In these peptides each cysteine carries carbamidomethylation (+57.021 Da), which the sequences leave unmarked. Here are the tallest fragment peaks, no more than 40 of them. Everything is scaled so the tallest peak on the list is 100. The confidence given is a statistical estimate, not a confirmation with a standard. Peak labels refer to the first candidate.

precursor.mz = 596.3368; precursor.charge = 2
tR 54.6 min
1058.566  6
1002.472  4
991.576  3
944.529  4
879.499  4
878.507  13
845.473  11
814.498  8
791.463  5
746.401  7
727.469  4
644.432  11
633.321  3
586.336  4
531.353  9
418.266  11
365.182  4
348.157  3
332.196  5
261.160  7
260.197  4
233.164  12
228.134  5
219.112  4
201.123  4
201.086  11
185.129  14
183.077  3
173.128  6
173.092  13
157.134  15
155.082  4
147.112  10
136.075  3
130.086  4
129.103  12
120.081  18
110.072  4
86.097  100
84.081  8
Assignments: 84.08 [imm. K-NH3]; 86.10 [imm. L/I]; 129.10 [y1-H2O]; 130.09 [y1-NH3]; 147.11 [y1]; 157.13 [int. AL-CO]; 173.09 [a2]; 173.13 [int. LS-CO]; 183.08 [b2-H2O]; 185.13 [int. AL]; 201.09 [b2]; 201.12 [int. LS]; 260.20 [y2]; 348.16 [int. LSM[+15.9949]]; 418.27 [y4]; 531.35 [y5]; 644.43 [y6]; 727.47 [y7-CH4SO]; 791.46 [y7]; 814.50 [y8-CH4SO]; 878.51 [y8]; 991.58 [y9]
Putative peptide: EALSM[+15.9949]LLSALK (prob. 0.99)
Mods: oxidation on M5
Theoretical neutral mass: 1190.6581 Da
Mass error: +0.8 ppm
Matched intensity: 71%
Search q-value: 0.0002
Protein: YqeY-like protein (ANACAC_02740, B0MGM2)
Protein positions: 42-52
Organism: Anaerostipes caccae
Residues whose order the peaks leave open: E1-A2, S8-A9

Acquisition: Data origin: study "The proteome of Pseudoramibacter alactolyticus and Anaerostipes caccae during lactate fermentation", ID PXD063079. Species listed for the study: Anaerostipes caccae and Pseudoramibacter alactolyticus. Sample conditions: material: cells; time: mid-exponential phase. Peptides were produced with trypsin as the protease. MS/MS on Q Exactive, fragmentation by HCD.